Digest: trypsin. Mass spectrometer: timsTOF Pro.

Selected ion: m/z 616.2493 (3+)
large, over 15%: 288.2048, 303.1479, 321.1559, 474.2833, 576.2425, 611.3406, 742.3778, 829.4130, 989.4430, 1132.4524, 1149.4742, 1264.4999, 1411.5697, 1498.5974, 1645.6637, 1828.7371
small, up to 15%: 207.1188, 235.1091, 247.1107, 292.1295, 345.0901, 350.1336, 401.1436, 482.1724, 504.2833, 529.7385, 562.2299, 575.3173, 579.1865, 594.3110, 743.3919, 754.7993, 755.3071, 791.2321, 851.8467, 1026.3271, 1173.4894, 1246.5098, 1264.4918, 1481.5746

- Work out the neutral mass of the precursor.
  Applying (m/z − 1.00728) × 3 yields 1845.726 Da.

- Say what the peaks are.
  y2 +IR (288.20), y3 +W (474.28), y4 +H (611.34), y5 +M (742.38), y6 +S (829.41), y7 +C[Carbamidomethyl] (989.44), y8 +C[Carbamidomethyl] (1149.47), y9 +D (1264.50), y10 +F (1411.57), y11 +S (1498.60), y12 +F (1645.66), y13²⁺ +G (851.85), y4-NH3 (594.31), y8-NH3 (1132.45), y11-NH3 (1481.57), int(FS) (235.11), int(SGF) (292.13), int(SFD) (350.13)

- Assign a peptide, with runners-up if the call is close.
  GSGFSFDC[Carbamidomethyl]C[Carbamidomethyl]SMHWIR
Chance of being right: 0.99

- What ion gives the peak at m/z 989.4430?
  Identity of m/z 989.4430: y7 - the last 7 residues (CSMHWIR), charge 1+.

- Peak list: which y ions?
  y2, y3, y4, y5, y6, y7, y8, y9, y10, y11, y12 and y13.